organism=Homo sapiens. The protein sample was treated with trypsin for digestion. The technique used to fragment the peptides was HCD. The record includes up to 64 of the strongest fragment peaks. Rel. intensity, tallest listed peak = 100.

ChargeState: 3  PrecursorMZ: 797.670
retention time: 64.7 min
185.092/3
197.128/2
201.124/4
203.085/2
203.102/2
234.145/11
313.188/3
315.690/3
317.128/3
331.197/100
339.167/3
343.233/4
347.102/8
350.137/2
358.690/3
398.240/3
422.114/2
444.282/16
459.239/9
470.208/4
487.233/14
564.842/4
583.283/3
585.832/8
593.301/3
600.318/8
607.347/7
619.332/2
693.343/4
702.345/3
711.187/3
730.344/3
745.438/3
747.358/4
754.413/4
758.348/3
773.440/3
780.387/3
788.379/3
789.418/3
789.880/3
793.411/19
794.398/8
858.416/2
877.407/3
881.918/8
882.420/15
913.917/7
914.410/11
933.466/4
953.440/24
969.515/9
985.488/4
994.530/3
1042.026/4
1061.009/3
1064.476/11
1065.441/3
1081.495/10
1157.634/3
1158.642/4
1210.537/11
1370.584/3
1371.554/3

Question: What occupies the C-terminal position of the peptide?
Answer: Lysine, written K.

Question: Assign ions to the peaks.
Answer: {"234.145": "y2", "331.197": "y3", "444.282": "y4", "607.347": "y5", "793.411": "y7", "953.440": "y8", "1081.495": "y9", "1210.537": "y10", "1370.584": "y11", "203.085": "b2", "317.128": "b3", "487.233": "b5", "600.318": "b6", "747.358": "b7", "313.188": "y3-H2O", "1064.476": "y9-NH3", "470.208": "b5-NH3", "459.239": "a5", "185.092": "int(PS)", "347.102": "int(C[+57.0215]GE)", "350.137": "int(GEY)", "398.240": "int(NGLI)", "422.114": "int(M[+15.9949]NC[+57.0215])"}

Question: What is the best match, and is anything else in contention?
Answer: MANGLIM[+15.9949]NC[+57.0215]C[+57.0215]EQC[+57.0215]GEYLPSK [99%]

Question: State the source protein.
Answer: Zinc finger MYM-type protein 2 (ZMYM2, Q9UBW7), residues 458 to 477.

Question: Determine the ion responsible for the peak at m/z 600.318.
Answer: The signal at m/z 600.318 corresponds to b6, namely the first 6 residues (MANGLI), charge 1+.

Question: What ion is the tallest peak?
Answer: Identity of m/z 331.197: y3 - the last 3 residues (PSK), charge 1+.